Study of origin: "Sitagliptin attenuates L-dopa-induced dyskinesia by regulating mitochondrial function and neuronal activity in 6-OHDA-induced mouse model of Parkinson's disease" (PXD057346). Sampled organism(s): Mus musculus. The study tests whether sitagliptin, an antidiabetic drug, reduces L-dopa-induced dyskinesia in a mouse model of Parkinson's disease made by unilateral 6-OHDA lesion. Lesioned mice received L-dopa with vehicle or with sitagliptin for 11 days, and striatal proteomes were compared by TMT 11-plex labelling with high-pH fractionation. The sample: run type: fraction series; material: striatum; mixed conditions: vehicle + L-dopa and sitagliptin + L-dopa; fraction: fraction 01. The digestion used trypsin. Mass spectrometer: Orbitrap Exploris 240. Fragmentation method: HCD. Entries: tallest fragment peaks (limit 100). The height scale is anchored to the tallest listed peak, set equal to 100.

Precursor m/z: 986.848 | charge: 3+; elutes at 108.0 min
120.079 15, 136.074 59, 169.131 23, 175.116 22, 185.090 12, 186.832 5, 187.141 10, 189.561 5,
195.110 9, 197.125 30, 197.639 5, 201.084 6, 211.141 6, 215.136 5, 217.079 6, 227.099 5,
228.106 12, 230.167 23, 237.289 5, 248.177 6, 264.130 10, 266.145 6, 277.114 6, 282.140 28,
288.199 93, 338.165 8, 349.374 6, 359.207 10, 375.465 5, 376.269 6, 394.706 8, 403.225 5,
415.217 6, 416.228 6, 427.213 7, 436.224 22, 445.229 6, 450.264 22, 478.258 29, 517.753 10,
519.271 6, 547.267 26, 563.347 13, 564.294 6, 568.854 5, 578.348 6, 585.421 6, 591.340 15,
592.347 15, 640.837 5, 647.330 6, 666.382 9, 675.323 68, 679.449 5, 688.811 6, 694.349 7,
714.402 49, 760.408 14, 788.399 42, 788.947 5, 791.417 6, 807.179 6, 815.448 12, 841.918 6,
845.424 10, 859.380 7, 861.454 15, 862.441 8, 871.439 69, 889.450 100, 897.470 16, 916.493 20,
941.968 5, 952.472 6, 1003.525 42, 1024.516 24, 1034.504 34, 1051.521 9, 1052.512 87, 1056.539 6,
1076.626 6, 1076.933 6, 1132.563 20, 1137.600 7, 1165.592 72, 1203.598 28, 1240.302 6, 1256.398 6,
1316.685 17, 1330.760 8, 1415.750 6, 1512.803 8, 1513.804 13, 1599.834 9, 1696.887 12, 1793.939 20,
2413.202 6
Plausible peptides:
#1 [TMT6plex]-EGMQLTYLPPSPVLAESTTPITDIR - 99%
Formula: C129[13C]4H217N30[15N]O42S; Calculated mass: 2957.5623 Da; Bonds covered: 22 of 24; Protein match: Nardilysin (Nrdc, Q8BHG1); Stretches of unproven order: P20-T22
Fragment annotation: {"136.074": "immonium Y", "169.131": "internal PV-CO", "175.116": "y1", "185.090": "internal PS", "187.141": "internal LT-CO", "195.110": "internal PP", "197.125": "internal PV", "201.084": "internal AE", "211.141": "internal LP", "215.136": "internal LT", "217.079": "internal ES", "230.167": "tag ion", "264.130": "internal PPS-H2O", "282.140": "internal PPS", "288.199": "y2", "359.207": "b1", "403.225": "y3", "416.228": "b2", "427.213": "internal PITD", "478.258": "internal PPSPV", "519.271": "a3", "547.267": "b3", "591.340": "internal PPSPVL", "647.330": "a4", "675.323": "b4", "714.402": "y6", "760.408": "a5", "788.399": "b5", "791.417": "y15-H2O 2+", "815.448": "y7", "861.454": "a6", "871.439": "b6-H2O", "889.450": "b6", "897.470": "y17 2+", "916.493": "y8", "1003.525": "y9", "1024.516": "a7", "1034.504": "b7-H2O", "1052.512": "b7", "1132.563": "y10", "1137.600": "a8", "1165.592": "b8", "1203.598": "y11", "1316.685": "y12", "1415.750": "y13", "1512.803": "y14", "1513.804": "y14 13C", "1599.834": "y15", "1696.887": "y16", "1793.939": "y17"}